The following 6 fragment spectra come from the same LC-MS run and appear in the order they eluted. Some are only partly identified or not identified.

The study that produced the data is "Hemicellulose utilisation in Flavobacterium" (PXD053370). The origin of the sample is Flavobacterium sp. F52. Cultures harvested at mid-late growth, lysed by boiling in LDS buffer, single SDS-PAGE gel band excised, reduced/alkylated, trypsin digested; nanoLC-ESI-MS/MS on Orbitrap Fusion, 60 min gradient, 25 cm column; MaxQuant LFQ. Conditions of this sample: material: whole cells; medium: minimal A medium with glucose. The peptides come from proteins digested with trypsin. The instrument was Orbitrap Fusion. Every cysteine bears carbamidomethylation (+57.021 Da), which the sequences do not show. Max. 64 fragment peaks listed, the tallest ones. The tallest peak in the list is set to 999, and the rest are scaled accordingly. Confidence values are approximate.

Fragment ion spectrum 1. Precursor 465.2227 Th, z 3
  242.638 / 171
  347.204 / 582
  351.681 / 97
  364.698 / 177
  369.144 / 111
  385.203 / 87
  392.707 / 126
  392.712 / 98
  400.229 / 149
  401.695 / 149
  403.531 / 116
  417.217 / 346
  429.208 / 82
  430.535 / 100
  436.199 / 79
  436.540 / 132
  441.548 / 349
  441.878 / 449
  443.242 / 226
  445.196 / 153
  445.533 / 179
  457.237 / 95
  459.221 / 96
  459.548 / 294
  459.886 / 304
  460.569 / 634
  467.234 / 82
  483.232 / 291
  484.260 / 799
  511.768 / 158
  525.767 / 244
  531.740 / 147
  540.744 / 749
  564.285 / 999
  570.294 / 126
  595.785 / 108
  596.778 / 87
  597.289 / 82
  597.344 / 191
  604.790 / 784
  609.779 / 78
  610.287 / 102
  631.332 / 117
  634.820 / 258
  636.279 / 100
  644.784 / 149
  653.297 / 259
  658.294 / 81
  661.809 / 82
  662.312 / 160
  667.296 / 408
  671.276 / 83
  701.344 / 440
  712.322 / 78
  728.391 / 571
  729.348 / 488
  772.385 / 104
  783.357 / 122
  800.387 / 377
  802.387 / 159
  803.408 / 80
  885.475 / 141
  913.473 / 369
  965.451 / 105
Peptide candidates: {"ANKDYTHFNQR": "99%"}
Modified residues: none
Formula: C60H88N20O19
Precursor neutral mass: 1392.646 Da
Ions assigned: 401.695 (y6^2), 403.531 (y9^3), 417.217 (y3), 429.208 (b4), 459.221 (parent-H2O^3), 459.548 (parent-NH3^3), 459.886 (parent-NH3^3 isotope), 483.232 (y7^2), 531.740 (y8-H2O^2), 540.744 (y8^2), 564.285 (y4), 595.785 (y9-H2O^2), 604.790 (y9^2), 653.297 (y10-NH3^2), 661.809 (y10^2), 701.344 (y5), 802.387 (y6), 965.451 (y7)

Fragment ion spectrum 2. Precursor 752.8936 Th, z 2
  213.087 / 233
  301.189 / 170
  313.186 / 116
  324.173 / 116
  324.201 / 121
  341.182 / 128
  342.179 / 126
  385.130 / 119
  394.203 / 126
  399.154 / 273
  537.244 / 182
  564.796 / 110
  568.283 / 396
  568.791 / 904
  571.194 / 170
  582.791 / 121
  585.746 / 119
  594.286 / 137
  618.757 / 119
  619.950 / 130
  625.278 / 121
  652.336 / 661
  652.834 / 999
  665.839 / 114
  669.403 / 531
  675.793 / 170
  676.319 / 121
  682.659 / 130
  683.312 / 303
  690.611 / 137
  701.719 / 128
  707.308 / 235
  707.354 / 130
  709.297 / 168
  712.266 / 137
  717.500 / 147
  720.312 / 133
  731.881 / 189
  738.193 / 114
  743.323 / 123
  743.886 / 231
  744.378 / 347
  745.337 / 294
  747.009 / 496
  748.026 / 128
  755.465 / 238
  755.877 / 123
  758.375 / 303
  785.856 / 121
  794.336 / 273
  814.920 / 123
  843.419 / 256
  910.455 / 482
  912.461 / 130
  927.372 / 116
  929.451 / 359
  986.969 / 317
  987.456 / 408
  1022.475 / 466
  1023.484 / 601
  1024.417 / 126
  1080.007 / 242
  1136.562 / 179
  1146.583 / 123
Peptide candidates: {"LRAPGSVGASSYPSR": "60%", "other": "40%"}
Precursor neutral mass: 1503.773 Da
Ions assigned: 324.201 (b3-NH3), 342.179 (y3-NH3), 564.796 (b12-H2O^2), 582.791 (y12^2), 665.839 (b14^2), 743.886 (parent-H2O^2), 744.378 (parent-NH3^2), 1146.583 (b12)

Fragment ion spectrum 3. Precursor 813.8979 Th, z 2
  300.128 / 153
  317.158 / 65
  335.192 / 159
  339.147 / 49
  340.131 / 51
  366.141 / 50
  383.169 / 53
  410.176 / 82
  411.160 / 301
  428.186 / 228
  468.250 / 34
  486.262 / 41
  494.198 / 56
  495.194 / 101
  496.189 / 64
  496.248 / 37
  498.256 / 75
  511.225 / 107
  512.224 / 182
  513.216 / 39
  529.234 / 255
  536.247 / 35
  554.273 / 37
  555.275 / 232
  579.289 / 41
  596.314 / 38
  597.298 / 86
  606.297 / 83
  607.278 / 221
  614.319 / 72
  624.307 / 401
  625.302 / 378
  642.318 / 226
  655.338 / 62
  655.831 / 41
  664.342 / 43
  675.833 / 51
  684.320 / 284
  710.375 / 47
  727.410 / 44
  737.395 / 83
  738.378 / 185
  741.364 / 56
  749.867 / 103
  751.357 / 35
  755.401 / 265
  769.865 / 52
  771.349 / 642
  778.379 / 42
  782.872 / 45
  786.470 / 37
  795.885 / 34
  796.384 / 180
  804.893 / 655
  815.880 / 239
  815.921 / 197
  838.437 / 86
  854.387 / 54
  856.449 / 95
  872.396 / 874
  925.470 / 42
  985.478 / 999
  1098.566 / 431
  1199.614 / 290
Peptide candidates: {"AGNGQTILTSEGYSTK": "99%"}
Modified residues: none
Formula: C68H111N19O27
Precursor neutral mass: 1625.781 Da
Ions assigned: 300.128 (b4), 335.192 (y3), 410.176 (b5-H2O), 411.160 (b5-NH3), 428.186 (b5), 498.256 (y4), 511.225 (b6-H2O), 529.234 (b6), 555.275 (y5), 614.319 (a7), 624.307 (b7-H2O), 642.318 (b7), 655.338 (y12-H2O^2), 655.831 (y12-NH3^2), 664.342 (y12^2), 684.320 (y6), 727.410 (a8), 737.395 (b8-H2O), 738.378 (b8-NH3), 741.364 (y14-NH3^2), 749.867 (y14^2), 755.401 (b8), 769.865 (y15-NH3^2), 771.349 (y7), 778.379 (y15^2), 804.893 (parent-H2O^2), 838.437 (b9-H2O), 854.387 (y8-H2O), 856.449 (b9), 872.396 (y8), 925.470 (b10-H2O), 985.478 (y9), 1098.566 (y10), 1199.614 (y11)

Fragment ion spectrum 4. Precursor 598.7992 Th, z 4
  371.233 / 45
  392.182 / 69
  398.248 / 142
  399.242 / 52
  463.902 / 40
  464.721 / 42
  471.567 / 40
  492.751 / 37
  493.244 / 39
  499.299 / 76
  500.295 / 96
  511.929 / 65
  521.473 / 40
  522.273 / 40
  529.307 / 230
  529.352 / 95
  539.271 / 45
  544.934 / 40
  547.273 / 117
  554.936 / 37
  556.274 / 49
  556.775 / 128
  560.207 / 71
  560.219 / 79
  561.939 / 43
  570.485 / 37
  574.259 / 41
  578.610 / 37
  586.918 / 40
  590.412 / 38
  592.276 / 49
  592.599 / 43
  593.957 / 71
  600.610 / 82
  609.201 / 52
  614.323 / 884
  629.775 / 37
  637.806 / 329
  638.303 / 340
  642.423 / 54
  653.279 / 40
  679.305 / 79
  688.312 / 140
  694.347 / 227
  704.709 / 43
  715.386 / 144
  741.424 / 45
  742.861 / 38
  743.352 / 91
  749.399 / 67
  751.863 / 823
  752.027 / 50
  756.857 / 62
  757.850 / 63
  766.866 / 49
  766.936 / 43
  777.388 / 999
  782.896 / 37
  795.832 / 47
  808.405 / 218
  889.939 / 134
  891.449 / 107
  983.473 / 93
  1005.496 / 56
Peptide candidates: {"RLQTDYIDLYQMHWPERK": "99%"}
Modified residues: none
Formula: C108H162N30O30S
Precursor neutral mass: 2391.168 Da
Ions assigned: 392.182 (internal DYI), 398.248 (b3), 499.299 (b4), 529.307 (y4), 539.271 (y12^3), 547.273 (y8-H2O^2), 556.274 (y8^2), 614.323 (b5), 637.806 (y9^2), 638.303 (y9^2 isotope), 694.347 (y10^2), 715.386 (y5), 742.861 (y11-H2O^2), 743.352 (y11-NH3^2), 751.863 (y11^2), 777.388 (b6), 808.405 (y12^2), 889.939 (y13^2), 1005.496 (b8)

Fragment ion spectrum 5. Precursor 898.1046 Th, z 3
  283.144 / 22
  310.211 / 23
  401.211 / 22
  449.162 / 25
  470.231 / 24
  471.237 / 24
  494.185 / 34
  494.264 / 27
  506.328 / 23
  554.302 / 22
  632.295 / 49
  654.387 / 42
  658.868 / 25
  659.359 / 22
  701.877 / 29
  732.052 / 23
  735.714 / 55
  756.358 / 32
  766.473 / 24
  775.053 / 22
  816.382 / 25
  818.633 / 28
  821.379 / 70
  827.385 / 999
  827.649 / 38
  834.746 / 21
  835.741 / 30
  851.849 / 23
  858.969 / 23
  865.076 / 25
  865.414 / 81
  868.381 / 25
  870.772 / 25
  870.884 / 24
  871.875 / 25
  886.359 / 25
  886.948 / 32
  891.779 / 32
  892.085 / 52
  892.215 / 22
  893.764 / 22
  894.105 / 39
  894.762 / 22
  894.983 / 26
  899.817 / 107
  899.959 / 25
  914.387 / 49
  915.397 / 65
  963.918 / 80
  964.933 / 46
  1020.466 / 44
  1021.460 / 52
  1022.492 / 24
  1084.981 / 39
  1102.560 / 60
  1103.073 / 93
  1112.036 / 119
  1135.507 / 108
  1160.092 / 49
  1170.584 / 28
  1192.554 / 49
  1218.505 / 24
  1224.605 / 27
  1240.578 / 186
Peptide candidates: {"VLPITEIVSDNDFFDYEAKYEGK": "90%"}
Modified residues: none
Formula: C124H182N26O41
Precursor neutral mass: 2691.292 Da
Ions assigned: 310.211 (b3), 506.328 (b5-H2O), 766.473 (b7), 827.385 (y21^3), 865.076 (y22^3), 870.884 (y14^2), 914.387 (y15^2), 963.918 (y16^2), 1020.466 (y17^2), 1084.981 (y18^2), 1135.507 (y19^2), 1240.578 (y21^2)

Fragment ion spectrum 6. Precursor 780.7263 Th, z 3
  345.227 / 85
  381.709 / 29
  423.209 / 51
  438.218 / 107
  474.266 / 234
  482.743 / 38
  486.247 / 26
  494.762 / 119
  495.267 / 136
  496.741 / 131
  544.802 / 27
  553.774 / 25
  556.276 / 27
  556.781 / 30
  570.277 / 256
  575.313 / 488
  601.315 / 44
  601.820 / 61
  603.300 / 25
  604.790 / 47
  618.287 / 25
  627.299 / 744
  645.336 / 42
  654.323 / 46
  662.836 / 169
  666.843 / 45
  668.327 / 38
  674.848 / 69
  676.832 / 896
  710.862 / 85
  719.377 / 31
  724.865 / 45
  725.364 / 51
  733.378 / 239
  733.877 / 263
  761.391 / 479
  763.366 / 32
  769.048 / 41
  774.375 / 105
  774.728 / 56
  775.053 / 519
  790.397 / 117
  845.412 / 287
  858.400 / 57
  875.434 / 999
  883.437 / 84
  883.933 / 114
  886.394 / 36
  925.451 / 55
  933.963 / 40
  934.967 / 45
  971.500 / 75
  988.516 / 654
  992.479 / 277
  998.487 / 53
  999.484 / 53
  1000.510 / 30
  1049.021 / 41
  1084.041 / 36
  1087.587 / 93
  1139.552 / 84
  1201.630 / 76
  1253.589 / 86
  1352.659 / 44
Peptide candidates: {"RPDYIEAFFNVINWTEVAR": "99%"}
Modified residues: none
Formula: C109H158N28O30
Precursor neutral mass: 2339.157 Da
Ions assigned: 345.227 (y3), 423.209 (b7^2), 438.218 (y7^2), 474.266 (y4), 486.247 (y8-NH3^2), 494.762 (y8^2), 495.267 (y8^2 isotope), 496.741 (b8^2), 570.277 (b9^2), 575.313 (y5), 601.315 (y10^2), 601.820 (y10^2 isotope), 618.287 (b10-H2O^2), 627.299 (b10^2), 645.336 (b5), 668.327 (b11-NH3^2), 674.848 (y11^2), 676.832 (b11^2), 724.865 (b12-NH3^2), 725.364 (b12-NH3^2 isotope), 733.378 (b12^2), 733.877 (b12^2 isotope), 761.391 (y6), 774.375 (b6), 774.728 (parent-H2O^3), 775.053 (parent-NH3^3), 790.397 (b13^2), 845.412 (b7), 858.400 (y7-NH3), 875.434 (y7), 883.437 (b14^2), 883.933 (b14^2 isotope), 925.451 (b15-NH3^2), 933.963 (b15^2), 971.500 (y8-NH3), 988.516 (y8), 992.479 (b8), 998.487 (b16^2), 1087.587 (y9), 1139.552 (b9), 1201.630 (y10), 1253.589 (b10), 1352.659 (b11)